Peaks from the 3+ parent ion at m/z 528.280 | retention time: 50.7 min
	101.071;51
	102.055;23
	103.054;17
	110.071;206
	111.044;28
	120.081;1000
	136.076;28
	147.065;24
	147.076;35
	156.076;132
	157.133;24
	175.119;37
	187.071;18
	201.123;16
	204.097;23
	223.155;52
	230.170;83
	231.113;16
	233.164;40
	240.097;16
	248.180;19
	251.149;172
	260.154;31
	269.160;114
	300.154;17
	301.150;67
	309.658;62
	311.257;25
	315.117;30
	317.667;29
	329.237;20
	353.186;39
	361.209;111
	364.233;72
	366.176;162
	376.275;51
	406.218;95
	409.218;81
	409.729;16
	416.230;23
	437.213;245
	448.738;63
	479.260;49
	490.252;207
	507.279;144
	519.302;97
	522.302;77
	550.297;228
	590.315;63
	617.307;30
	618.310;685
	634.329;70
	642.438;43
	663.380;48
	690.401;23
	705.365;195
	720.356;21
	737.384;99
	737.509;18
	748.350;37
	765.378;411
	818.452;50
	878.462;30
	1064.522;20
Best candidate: (tmt)-MEQFLADLHIH
Match confidence: firm, 99%
Elemental formula: C69[13C]4H112N17[15N]O19S; Bonds covered: 10 of 10; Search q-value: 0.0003; Specificity: one end was not made by the enzyme
Marked peaks: immonium Q 101.071, immonium E 102.055, immonium H 110.071, immonium F 120.081, y1 156.076, AD internal 187.071, whole tag 230.170, y2-H2O 251.149, y4++ 260.154, y2 269.160, LAD internal 300.154, y5++ 317.667, y6++ 353.186, b1 361.209, LHI internal 364.233, DLH internal 366.176, y3 406.218, y7++ 409.729, ADLH internal 437.213, DLHI internal 479.260, b2 490.252, y4 519.302, a3 590.315, b3 618.310, y5 634.329, y6 705.365, a4 737.384, b4-NH3 748.350, b4 765.378, y7 818.452, b5 878.462, b7 1064.522

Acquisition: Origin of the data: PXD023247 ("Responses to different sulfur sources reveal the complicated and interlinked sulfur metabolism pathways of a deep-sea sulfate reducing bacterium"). The origin of the sample is Oceanidesulfovibrio marinus. Sample details: run type: fraction series; strain: CS1; material: cells. The peptides come from proteins digested with trypsin. Spectra were recorded on Q Exactive Plus using HCD fragmentation.